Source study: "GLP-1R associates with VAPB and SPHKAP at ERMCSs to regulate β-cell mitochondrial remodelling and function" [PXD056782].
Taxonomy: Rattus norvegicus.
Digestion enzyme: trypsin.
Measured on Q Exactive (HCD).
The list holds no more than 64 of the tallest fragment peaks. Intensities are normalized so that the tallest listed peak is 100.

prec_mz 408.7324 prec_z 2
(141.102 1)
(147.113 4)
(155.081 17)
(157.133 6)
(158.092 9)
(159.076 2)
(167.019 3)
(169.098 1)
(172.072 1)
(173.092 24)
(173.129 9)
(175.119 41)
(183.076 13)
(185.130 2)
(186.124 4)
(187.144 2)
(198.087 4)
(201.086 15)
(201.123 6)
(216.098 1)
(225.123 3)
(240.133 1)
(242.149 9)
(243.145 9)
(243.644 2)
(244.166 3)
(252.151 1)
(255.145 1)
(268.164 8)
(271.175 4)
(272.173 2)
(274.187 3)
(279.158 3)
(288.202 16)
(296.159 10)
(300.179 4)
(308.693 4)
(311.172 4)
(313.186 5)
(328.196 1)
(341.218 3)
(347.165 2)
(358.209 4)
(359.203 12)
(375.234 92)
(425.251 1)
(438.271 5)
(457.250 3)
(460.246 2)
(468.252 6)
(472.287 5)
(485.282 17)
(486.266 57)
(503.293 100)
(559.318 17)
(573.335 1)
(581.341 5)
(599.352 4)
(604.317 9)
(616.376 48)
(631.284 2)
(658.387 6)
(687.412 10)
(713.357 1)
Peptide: EALQSLR
Confidence: 98%
Lower-ranked matches: none
Modified residues: none
Explained intensity: 78%
Backbone bonds with an ion: 6 of 6
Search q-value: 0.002
Precursor neutral mass: 815.450 Da
Fragment assignments:
175.12 → y1
288.20 → y2
375.23 → y3
503.29 → y4
252.15 → y4^2
616.38 → y5
308.69 → y5^2
687.41 → y6
201.09 → b2
158.09 → y1-NH3
271.18 → y2-NH3
358.21 → y3-NH3
485.28 → y4-H2O
486.27 → y4-NH3
243.15 → y4-H2O^2
599.35 → y5-NH3
300.18 → y5-NH3^2
183.08 → b2-H2O
296.16 → b3-H2O
173.09 → a2
157.13 → internal AL-CO
173.13 → internal SL-CO
185.13 → internal AL
198.09 → internal QS-H2O
201.12 → internal SL
216.10 → internal QS
242.15 → internal LQ
313.19 → internal ALQ